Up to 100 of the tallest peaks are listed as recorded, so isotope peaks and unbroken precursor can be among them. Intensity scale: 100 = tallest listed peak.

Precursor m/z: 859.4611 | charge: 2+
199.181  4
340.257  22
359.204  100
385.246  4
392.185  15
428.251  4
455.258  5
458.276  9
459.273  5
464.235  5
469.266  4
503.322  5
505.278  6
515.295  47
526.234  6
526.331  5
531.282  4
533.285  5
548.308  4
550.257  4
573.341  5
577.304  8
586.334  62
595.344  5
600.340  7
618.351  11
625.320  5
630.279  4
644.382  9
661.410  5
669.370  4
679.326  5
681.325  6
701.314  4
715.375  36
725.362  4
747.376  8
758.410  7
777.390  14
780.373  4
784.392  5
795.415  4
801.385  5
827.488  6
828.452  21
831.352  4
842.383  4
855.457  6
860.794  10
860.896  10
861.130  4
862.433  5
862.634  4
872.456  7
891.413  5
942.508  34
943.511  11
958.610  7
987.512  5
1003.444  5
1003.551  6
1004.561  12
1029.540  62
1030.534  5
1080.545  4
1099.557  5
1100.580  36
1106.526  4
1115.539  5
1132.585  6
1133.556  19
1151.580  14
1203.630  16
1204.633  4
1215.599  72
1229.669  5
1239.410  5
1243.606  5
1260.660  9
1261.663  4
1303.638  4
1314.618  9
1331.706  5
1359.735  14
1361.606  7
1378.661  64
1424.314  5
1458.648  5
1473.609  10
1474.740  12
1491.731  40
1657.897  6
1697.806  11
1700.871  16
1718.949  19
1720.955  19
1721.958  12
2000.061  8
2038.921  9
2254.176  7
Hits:
- ILLMDNNKLNSLDSK (prob. 0.70)
- another sequence or form (prob. 0.30)
Annotated peaks: 199.181 a2, 340.257 b3, 428.251 int LNSL, 531.282 y5-H2O, 586.334 b5, 681.325 y12-NH3 2+, 758.410 y7-H2O, 777.390 b14-H2O 2+, 942.508 b8, 943.511 b8 isotope, 1132.585 y10, 1361.606 y12-NH3, 1378.661 y12, 1474.740 y13-NH3, 1491.731 y13

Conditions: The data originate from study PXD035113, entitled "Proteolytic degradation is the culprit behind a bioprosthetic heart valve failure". The sample was obtained from Homo sapiens. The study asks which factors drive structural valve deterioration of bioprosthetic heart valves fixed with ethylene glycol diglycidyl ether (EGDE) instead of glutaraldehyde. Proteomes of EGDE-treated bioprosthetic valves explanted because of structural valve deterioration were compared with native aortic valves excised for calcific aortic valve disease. Digestion was done with trypsin. Instrument used: maXis.